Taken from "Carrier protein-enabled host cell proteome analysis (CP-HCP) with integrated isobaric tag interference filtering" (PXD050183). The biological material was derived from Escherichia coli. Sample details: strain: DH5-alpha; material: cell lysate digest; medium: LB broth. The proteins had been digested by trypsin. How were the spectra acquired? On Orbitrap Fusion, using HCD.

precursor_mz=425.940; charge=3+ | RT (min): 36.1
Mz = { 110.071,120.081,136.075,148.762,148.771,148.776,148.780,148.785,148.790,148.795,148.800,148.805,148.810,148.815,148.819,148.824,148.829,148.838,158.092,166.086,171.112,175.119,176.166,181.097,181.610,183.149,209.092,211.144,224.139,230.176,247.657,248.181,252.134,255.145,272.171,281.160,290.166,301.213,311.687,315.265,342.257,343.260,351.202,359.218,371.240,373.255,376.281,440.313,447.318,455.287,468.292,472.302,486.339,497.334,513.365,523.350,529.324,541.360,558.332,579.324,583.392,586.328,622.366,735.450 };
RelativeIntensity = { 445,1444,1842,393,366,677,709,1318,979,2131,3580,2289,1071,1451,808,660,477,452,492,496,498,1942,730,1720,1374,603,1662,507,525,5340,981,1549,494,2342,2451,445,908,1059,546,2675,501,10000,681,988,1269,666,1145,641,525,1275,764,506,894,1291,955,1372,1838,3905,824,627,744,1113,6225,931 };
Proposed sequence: [TMT6plex]-IPTIAT[Dehydrated]PVPR [85%]
Chemical formula: C57[13C]4H103N14[15N]O14
Monoisotopic mass: 1274.7913 Da
Intensity explained: 22%
Bond coverage: 6 of 9
Species: Escherichia coli
Measured neutral mass: 1274.798 Da
Order taken from the database: I1-T3, A5-T6
Assignments: 158.09 [y(1)-NH3], 175.12 [y(1)], 181.10 [T[Dehydrated]P internal], 252.13 [AT[Dehydrated]P internal], 255.15 [y(2)-NH3], 272.17 [y(2)], 311.69 [y(6)++], 351.20 [AT[Dehydrated]PV internal], 371.24 [y(3)], 468.29 [y(4)], 622.37 [y(6)], 735.45 [y(7)]